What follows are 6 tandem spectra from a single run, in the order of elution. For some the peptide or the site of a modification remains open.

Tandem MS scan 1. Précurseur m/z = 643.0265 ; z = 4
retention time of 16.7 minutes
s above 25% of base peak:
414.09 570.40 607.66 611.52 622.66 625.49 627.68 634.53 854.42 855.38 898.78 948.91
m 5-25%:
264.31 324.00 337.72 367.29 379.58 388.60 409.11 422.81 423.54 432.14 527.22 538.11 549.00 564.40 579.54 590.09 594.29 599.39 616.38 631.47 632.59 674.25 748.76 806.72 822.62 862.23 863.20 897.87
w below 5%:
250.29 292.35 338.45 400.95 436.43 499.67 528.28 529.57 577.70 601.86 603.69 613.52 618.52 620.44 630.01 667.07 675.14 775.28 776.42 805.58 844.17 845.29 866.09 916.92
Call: [+229.1629]-HC[+57.0215]FTSPDYQQQC[+57.0215]HEM[+15.9949]AER [0.90]
Mods: a TMT 6/10/11-plex tag on the N-terminus, carbamidomethylation on C2, carbamidomethylation on C12 and oxidation on M15; Calculated monoisotopic mass: 2568.0783 Da; Cleavages seen: 7 of 17; Protein match: Splicing regulator SDE2 (SDE2, Q6IQ49); Measured neutral mass: 2568.077 Da; Order not fixed by the main ion series: P6-D7, Q9-R18
Assignments:
ion	m/z
y10^2+	667.07
y11^2+	748.76
y13^2+	854.42
y14^2+	897.87
b1	367.29
b2	527.22
b3	674.25
b3^2+	337.72
b4	775.28
b4^2+	388.60
b5	862.23
b5^2+	432.14
b2 isotope	528.28
b3 isotope	675.14
b5 isotope	863.20

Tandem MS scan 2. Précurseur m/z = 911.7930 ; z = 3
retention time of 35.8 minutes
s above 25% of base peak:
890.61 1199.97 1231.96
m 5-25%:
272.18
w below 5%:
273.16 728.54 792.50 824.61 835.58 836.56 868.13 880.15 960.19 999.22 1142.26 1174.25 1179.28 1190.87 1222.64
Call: [+229.1629]-M[+15.9949]PTQSEEEK[+229.1629]LSPSPTTEDPR [0.90]
Mods: a TMT 6/10/11-plex tag on the N-terminus, oxidation on M1 and a TMT 6/10/11-plex tag on K9; Calculated monoisotopic mass: 2732.3580 Da; Cleavages seen: 5 of 19; Protein match: Metastasis-associated protein MTA3 (MTA3, Q9BTC8); Measured neutral mass: 2732.357 Da; Order not fixed by the main ion series: P2-K9, P12-D18, P19-R20
Assignments:
ion	m/z
y2	272.18
y11	1199.97
y19^2+	1179.28
b10^2+	824.61
b11^2+	868.13
b18^2+	1231.96
b18-18^2+	1222.64

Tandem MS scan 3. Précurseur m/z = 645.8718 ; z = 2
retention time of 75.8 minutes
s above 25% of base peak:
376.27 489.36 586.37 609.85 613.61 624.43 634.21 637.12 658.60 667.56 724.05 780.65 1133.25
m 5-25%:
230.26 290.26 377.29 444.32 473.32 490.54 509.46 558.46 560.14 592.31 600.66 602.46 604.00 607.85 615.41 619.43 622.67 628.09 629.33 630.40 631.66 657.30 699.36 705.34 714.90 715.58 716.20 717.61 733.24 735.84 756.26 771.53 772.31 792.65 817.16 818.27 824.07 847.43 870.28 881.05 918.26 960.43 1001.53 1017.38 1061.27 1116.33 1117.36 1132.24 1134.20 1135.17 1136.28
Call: [+229.1629]-GGELIGNFVR [0.90]
Mods: a TMT 6/10/11-plex tag on the N-terminus; Calculated monoisotopic mass: 1289.7295 Da; Cleavages seen: 7 of 9; Protein match: Phosducin-like protein (PDCL, Q13371); Measured neutral mass: 1289.729 Da; Order not fixed by the main ion series: G1-E3
Assignments:
ion	m/z
y5	592.31
y6	705.34
y7	818.27
b3	473.32
b4	586.37
b5	699.36
b6	756.26
b7	870.28
b8	1017.38
b9	1116.33
parent-18^2+	637.12
b9 isotope	1117.36

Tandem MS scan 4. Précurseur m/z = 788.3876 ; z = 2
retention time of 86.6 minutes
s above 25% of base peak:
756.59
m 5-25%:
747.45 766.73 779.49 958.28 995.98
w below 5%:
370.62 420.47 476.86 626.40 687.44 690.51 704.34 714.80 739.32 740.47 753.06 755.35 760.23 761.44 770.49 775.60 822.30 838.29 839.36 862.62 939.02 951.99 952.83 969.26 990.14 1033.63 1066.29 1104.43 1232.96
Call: [+229.1629]-M[+15.9949]TESWFSSLSR [0.60]
Measured neutral mass: 1574.761 Da
Assignments:
ion	m/z
parent-18^2+	779.49

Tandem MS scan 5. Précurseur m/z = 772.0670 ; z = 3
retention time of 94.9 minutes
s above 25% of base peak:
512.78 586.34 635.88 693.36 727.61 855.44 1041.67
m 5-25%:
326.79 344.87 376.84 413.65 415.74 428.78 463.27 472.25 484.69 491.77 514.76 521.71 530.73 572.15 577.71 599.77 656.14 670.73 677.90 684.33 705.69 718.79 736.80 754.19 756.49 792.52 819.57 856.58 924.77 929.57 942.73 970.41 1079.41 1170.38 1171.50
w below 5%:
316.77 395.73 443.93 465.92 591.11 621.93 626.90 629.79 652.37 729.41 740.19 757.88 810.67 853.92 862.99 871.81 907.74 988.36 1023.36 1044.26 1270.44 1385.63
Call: [+229.1629]-RGFAFVTFDDHDSVDK[+229.1629] [0.99]
Mods: a TMT 6/10/11-plex tag on the N-terminus and a TMT 6/10/11-plex tag on K16; Calculated monoisotopic mass: 2313.1795 Da; Cleavages seen: 4 of 15; Measured neutral mass: 2313.179 Da; Order not fixed by the main ion series: R1-D9, S13-K16
Assignments:
ion	m/z
y5	792.52
y6	929.57
b9^2+	635.88
b10	1385.63
b10^2+	693.36
b12^2+	819.57
b10-18^2+	684.33

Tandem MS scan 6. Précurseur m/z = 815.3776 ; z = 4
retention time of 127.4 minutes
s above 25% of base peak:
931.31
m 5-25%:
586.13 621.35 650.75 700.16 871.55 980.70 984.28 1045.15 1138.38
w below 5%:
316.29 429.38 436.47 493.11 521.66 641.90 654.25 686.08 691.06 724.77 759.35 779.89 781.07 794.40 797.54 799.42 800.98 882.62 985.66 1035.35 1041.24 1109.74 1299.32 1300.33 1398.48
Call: [+229.1629]-SYEDM[+15.9949]IGEEVPSDQYYWAPLAQHER [0.90]
Mods: a TMT 6/10/11-plex tag on the N-terminus and oxidation on M5; Calculated monoisotopic mass: 3257.4814 Da; Cleavages seen: 5 of 24; Protein match: Catenin delta-1 (CTNND1, O60716); Measured neutral mass: 3257.481 Da; Order not fixed by the main ion series: S1-I6, P11-R25
Assignments:
ion	m/z
y15^2+	931.31
y15^3+	621.35
y16^2+	980.70
y17^2+	1045.15
y18^2+	1109.74
y19^2+	1138.38
b6	984.28
b7	1041.24
b9^2+	650.75
b10	1398.48
b10^2+	700.16
b15-18^2+	985.66

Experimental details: Biological source: Homo sapiens. Experimental condition: run type: fraction series; material: hiPSC-derived pancreatic endocrine cells and adult pancreatic islets (mixed in TMT pool); extract: basic pH reversed-phase peptide fraction. For digestion, trypsin was used. Tandem mass spectra were obtained on Orbitrap Fusion by means of CID fragmentation. Fragment m/z values are accurate only to about 0.5.